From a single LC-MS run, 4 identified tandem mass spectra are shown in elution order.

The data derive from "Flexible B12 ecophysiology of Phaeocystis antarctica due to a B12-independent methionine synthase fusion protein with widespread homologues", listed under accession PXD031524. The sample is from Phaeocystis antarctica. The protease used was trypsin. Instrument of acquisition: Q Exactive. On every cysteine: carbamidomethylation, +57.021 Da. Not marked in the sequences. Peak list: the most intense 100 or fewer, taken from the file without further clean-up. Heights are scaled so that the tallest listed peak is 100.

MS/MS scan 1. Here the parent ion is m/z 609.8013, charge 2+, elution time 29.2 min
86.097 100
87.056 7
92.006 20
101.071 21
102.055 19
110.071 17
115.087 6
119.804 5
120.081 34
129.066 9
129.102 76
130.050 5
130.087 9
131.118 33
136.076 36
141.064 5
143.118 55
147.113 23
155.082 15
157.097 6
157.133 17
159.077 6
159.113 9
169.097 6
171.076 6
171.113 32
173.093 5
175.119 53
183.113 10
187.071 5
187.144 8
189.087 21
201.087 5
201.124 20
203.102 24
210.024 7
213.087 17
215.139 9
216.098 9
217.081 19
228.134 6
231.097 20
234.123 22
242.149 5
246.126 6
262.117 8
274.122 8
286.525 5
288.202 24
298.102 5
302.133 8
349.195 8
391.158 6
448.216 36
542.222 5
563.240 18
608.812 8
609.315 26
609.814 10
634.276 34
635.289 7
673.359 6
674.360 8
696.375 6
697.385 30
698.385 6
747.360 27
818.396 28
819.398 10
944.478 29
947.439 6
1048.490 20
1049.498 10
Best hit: AVTEALADGTDR (prob. 0.99)
Mass error: -0.6 ppm; Protein's organism: Phaeocystis antarctica
What each peak is:
86.10 imm(L/I)
143.12 a2
175.12 y1
448.22 y4
634.28 y6
171.11 b2
818.40 y8
747.36 y7
1048.49 y10
102.06 imm(E)
563.24 y5
819.40 y8 M+1
1049.50 y10 M+1
302.13 int(TEA)
947.44 y9

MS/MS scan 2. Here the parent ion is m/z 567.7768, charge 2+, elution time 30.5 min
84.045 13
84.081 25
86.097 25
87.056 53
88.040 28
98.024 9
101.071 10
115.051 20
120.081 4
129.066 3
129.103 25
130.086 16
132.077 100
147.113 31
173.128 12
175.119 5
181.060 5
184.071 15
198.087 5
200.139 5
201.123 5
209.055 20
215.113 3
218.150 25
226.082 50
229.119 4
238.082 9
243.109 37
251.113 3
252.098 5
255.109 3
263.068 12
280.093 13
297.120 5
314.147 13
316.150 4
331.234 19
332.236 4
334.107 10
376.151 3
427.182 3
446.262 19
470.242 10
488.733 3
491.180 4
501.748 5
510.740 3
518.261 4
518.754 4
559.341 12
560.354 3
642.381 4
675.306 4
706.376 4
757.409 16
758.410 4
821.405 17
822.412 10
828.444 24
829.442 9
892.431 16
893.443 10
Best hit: NQADM[+15.9949]IDLAK (prob. 0.99)
Mass error: +0.3 ppm; Protein's organism: Phaeocystis antarctica
What each peak is:
87.06 a1
226.08 b2-NH3
243.11 b2
147.11 y1
88.04 imm(D)
129.10 y1-H2O
84.08 imm(K-NH3)
86.10 imm(L/I)
218.15 y2
828.44 y8-CH4SO
331.23 y3
446.26 y4
821.41 y7
130.09 y1-NH3
892.43 y8
757.41 y7-CH4SO
314.15 b3
84.05 imm(Q-NH3)
559.34 y5
263.07 int(DM[+15.9949])
101.07 imm(Q)
334.11 int(ADM[+15.9949])
822.41 y7 M+1
829.44 y8-CH4SO M+1
200.14 y2-H2O
297.12 b3-NH3
201.12 y2-NH3
501.75 y9-H2O^2
229.12 int(ID)
491.18 int(DM[+15.9949]ID)
332.24 y3 M+1
642.38 y6-CH4SO
706.38 y6
758.41 y7-CH4SO M+1
215.11 a2
376.15 int(DM[+15.9949]I)

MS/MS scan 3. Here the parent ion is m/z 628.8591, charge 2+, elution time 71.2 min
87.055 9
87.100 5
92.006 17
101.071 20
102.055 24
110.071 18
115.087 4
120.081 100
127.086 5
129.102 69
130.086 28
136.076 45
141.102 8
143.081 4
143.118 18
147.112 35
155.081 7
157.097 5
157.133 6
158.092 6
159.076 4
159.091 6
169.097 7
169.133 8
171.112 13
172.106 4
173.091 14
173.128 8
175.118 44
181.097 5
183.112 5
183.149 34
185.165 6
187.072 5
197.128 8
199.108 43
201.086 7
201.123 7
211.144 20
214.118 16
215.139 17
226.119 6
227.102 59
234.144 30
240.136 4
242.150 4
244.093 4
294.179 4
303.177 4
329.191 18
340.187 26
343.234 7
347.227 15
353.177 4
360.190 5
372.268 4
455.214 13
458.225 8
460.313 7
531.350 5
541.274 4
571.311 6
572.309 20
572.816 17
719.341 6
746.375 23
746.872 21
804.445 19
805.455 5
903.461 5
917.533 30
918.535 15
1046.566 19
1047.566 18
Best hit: LPEIDSAALLSK (prob. 0.99)
Mass error: +1.0 ppm; Protein's organism: Phaeocystis antarctica
What each peak is:
129.10 y1-H2O
147.11 y1
183.15 a2
234.14 y2
917.53 y9
130.09 y1-NH3
340.19 b3
102.06 imm(E)
211.14 b2
572.31 y11^2
804.45 y8
1046.57 y10
1047.57 y10 M+1
572.82 y11^2 M+1
918.54 y9 M+1
347.23 y3
455.21 int(PEID)
460.31 y4
531.35 y5
805.46 y8 M+1

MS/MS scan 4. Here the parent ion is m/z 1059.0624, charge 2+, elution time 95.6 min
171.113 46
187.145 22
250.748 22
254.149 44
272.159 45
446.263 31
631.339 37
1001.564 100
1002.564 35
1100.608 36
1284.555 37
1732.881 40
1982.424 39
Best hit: VATISAGNDTSVGSLIANAIDK (prob. 0.90)
Mass error: +4.3 ppm; Protein's organism: Phaeocystis antarctica
What each peak is:
1001.56 y10
171.11 b2
272.16 b3
254.15 b3-H2O
1732.88 y18
631.34 y6
1002.56 y10 M+1
446.26 y4